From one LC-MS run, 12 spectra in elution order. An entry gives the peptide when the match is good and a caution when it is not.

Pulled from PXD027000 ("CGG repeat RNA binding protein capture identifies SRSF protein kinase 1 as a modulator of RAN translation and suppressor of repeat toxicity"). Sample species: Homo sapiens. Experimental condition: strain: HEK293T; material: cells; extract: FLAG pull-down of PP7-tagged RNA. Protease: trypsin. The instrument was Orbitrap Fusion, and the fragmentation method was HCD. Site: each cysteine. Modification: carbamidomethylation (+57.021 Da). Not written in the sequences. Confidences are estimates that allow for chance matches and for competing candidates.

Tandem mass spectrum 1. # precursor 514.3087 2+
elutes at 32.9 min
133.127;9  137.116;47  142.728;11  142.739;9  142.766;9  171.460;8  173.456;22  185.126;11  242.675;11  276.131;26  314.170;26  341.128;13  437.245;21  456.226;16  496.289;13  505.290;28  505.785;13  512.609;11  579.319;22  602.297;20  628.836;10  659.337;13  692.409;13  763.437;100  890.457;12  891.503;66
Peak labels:
763.437  y6
891.503  y7
314.170  y2
579.319  y4
437.245  y7-H2O^2
692.409  y5
185.126  y1
Sequence: K(+8.01)QAIK(+8.01)EER(+10.01)
Posterior probability: 0.99

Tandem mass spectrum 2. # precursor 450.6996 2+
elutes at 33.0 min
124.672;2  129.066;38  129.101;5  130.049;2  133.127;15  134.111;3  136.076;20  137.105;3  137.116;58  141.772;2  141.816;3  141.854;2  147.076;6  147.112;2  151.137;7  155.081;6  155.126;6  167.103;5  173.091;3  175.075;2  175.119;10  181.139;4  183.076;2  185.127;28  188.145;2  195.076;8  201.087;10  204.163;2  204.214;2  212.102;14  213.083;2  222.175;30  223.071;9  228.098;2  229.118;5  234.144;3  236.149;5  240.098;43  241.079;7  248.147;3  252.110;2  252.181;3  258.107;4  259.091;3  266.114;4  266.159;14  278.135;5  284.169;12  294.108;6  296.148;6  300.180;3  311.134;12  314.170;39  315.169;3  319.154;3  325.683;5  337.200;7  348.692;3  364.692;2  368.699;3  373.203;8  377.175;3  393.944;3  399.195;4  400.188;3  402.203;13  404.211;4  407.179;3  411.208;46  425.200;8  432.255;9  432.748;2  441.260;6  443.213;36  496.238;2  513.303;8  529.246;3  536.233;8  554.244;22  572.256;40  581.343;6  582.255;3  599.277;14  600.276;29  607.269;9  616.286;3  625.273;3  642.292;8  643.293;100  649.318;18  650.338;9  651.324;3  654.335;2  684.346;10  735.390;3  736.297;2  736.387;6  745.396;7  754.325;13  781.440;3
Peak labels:
643.293  y5
240.098  b2-H2O
572.256  y4
314.170  y2
443.213  y3
185.127  y1
554.244  y4-H2O
754.325  y6-NH3
311.134  b3-H2O
425.200  y3-H2O
241.079  b2-NH3
258.107  b2
377.175  y6-H2O^2
Sequence: EQAEEER(+10.01)
Posterior probability: 0.99

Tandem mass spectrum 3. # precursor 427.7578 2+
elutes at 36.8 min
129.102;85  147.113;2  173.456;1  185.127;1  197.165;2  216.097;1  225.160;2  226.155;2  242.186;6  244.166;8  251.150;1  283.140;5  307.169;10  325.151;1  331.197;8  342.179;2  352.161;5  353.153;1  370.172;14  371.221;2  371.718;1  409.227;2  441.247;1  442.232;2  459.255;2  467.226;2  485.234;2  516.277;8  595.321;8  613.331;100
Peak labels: nothing assigned
Sequence: no reliable match

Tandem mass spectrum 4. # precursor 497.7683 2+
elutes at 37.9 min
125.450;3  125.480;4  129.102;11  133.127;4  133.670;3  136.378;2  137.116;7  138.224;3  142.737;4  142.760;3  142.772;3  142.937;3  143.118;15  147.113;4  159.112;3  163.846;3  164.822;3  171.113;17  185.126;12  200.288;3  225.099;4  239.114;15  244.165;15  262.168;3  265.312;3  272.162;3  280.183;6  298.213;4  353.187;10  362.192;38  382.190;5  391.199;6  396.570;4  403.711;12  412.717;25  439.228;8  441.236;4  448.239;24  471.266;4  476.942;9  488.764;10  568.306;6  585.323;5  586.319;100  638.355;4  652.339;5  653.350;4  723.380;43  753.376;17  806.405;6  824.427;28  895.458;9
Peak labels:
586.319  y5
723.380  y6
362.192  y6^2
824.427  y7
412.717  y7^2
448.239  y8^2
171.113  b2
143.118  a2
239.114  internal TH
244.165  a3
185.126  y1
403.711  y7-H2O^2
353.187  y6-H2O^2
488.764  parent-H2O^2
895.458  y8
439.228  y8-H2O^2
806.405  y7-H2O
568.306  y5-H2O
225.099  internal HS
298.213  y2
272.162  b3
Sequence: VATHSSNIR(+10.01)
Posterior probability: 0.99

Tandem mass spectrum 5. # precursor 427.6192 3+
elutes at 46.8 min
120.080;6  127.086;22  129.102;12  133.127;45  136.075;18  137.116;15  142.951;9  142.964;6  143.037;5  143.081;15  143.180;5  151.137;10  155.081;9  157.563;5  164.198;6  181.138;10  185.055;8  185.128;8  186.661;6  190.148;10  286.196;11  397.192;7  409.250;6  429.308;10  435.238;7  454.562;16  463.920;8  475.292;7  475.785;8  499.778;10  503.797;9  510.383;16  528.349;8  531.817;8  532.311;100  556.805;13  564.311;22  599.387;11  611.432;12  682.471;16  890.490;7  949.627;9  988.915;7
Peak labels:
133.127  y1-H2O
510.383  y5
682.471  y7
143.081  b2
611.432  y6
599.387  b7
151.137  y1
949.627  y10
Sequence: AAGK(+4.03)GPLATGGIK(+4.03)K(+4.03)
Posterior probability: 0.90

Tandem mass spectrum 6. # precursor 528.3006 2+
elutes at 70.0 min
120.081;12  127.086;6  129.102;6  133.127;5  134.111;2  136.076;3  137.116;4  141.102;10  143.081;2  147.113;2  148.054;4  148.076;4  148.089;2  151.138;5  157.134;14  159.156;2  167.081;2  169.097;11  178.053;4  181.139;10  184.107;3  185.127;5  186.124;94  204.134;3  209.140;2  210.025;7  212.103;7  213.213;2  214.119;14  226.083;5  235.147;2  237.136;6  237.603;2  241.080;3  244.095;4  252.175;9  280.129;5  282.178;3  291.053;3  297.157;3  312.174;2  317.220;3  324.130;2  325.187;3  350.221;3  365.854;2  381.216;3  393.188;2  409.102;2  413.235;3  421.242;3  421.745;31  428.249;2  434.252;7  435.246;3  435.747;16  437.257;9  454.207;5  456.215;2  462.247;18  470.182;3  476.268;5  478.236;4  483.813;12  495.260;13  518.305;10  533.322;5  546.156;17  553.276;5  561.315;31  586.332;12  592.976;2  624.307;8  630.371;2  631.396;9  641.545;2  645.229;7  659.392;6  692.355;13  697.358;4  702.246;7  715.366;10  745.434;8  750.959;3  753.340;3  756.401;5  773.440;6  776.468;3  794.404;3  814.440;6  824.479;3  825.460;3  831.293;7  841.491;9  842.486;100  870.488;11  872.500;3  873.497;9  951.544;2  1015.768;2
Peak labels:
842.486  y7
186.124  a2
561.315  internal PNLHV
421.745  y7^2
462.247  internal PNLH
214.119  b2
692.355  internal PNLHVM
518.305  y4
631.396  y5
745.434  y6
133.127  y1-H2O
151.138  y1
282.178  y2
413.235  y7-NH3^2
325.187  internal PNL
825.460  y7-NH3
350.221  internal LHV
134.111  y1-NH3
Sequence: NVPNLHVMK(+4.03)
Posterior probability: 0.99

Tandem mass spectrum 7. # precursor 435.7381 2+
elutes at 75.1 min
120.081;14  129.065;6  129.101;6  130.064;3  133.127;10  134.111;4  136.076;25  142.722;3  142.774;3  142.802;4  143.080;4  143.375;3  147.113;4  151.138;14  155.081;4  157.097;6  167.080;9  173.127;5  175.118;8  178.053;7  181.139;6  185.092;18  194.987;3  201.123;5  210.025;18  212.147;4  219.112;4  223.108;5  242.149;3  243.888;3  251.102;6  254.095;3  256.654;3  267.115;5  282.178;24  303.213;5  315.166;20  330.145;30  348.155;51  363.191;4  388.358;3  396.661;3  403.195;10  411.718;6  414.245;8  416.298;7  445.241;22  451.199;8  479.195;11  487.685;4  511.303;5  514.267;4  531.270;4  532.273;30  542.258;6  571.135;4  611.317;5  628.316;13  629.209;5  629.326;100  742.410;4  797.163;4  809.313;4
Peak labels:
629.326  y5
348.155  internal PSY
330.145  internal PSY-H2O
532.273  y4
136.076  immonium Y
282.178  y2
445.241  y3
315.166  y5^2
185.092  internal PS
151.138  y1
479.195  internal PSYM
133.127  y1-H2O
167.080  internal PS-H2O
251.102  internal SY
129.065  b2
157.097  internal PS-CO
223.108  internal SY-CO
611.317  y5-H2O
363.191  y6-NH3^2
742.410  y6
514.267  y4-H2O
134.111  y1-NH3
242.149  b3
Sequence: GAIPSYMK(+4.03)
Posterior probability: 0.99

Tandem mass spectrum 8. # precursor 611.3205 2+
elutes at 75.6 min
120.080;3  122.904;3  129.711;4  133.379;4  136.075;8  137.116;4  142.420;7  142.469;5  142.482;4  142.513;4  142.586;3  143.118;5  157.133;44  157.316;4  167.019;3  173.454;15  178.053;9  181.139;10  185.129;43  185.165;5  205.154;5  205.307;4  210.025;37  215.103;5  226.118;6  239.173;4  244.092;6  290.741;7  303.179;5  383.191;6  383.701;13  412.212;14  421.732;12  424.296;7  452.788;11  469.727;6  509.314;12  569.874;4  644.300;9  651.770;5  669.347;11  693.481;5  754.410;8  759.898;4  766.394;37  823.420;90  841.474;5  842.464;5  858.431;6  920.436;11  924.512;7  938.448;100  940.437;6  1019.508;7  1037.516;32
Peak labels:
938.448  y8
823.420  y7
157.133  a2
185.129  b2
766.394  y6
1037.516  y9
412.212  y7^2
383.701  y6^2
509.314  y4
669.347  y5
920.436  y8-H2O
181.139  y1
1019.508  y9-H2O
469.727  y8^2
215.103  internal VD
Sequence: ALVDGPCTQVR(+6.02)
Posterior probability: 0.99

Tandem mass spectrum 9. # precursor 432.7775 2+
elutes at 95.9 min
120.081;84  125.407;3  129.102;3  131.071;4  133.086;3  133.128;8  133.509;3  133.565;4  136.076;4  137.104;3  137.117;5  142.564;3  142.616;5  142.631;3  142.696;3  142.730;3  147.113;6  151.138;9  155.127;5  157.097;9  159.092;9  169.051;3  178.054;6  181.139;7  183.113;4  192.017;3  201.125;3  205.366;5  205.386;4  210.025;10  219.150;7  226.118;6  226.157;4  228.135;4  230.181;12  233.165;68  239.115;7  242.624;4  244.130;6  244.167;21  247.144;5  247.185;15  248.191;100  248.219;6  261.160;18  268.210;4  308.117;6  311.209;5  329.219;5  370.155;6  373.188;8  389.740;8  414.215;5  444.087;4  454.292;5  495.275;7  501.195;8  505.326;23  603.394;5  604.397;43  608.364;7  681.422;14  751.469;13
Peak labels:
248.191  y2
120.081  immonium F
233.165  a2
604.397  y6
505.326  y5
261.160  b2
751.469  y7
230.181  y2-H2O
157.097  internal VG
151.138  y1
133.128  y1-H2O
219.150  internal FV-CO
226.118  internal VGS-H2O
244.130  internal VGS
247.144  internal FV
183.113  internal SI-H2O
201.125  internal SI
129.102  internal VG-CO
Sequence: LFVGSIPK(+4.03)
Posterior probability: 0.99

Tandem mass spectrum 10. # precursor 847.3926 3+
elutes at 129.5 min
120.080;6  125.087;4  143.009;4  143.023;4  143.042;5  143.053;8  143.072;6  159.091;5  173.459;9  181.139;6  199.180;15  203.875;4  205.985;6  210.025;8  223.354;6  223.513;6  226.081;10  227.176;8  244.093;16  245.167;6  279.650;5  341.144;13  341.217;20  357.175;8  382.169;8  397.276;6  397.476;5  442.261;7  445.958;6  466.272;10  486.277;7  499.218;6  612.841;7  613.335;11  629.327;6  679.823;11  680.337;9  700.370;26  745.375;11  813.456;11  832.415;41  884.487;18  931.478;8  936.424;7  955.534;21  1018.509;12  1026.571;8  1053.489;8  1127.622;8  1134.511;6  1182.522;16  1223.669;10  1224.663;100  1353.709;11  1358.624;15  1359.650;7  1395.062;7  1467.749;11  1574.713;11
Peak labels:
832.415  y7
244.093  internal GAD
1182.522  b13
1358.624  y13
341.144  internal PGAD
1018.509  y9
745.375  y6
679.823  y13^2
931.478  y8
1053.489  b12
486.277  y4
181.139  y1
120.080  immonium F
499.218  b6
Sequence: GDPTGAGPEASLEPGADSVSMQAFSR(+6.02)
Posterior probability: 0.90

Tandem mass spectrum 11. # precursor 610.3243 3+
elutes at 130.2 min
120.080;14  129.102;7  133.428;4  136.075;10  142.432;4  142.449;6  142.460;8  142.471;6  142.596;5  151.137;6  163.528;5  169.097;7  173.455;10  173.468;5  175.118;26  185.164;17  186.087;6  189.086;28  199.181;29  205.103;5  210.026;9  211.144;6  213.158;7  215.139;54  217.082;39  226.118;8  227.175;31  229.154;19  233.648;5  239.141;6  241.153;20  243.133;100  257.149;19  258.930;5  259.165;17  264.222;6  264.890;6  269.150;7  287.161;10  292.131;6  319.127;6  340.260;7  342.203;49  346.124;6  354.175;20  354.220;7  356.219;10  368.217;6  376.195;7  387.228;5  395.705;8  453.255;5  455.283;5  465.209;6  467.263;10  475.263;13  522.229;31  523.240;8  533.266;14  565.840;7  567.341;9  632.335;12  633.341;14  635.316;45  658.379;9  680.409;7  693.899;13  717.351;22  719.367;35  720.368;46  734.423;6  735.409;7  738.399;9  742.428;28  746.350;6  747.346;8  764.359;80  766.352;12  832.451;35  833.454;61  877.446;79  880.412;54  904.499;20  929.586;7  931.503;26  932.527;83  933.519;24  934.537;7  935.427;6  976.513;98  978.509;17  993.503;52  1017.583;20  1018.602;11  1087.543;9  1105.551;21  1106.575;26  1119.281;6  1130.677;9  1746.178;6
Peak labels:
217.082  b2
742.428  y14^2
189.086  a2
904.499  y8
1017.583  y9
693.899  y13^2
658.379  y12^2
1130.677  y10
565.840  y10^2
680.409  y6
264.222  y2
346.124  b3
151.137  y1
Sequence: SEEPAGQILSHLSSELK(+4.03)
Posterior probability: 0.90

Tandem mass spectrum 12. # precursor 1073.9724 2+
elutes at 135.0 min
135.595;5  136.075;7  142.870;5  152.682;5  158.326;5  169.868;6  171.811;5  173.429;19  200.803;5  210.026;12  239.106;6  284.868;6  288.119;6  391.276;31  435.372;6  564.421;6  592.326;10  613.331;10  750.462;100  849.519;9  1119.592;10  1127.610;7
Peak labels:
750.462  y6
391.276  y3
849.519  y7
136.075  immonium Y
1127.610  y9
288.119  b3
Sequence: SEAEDEDDEDYVPYVPLR(+6.02)
Posterior probability: 0.90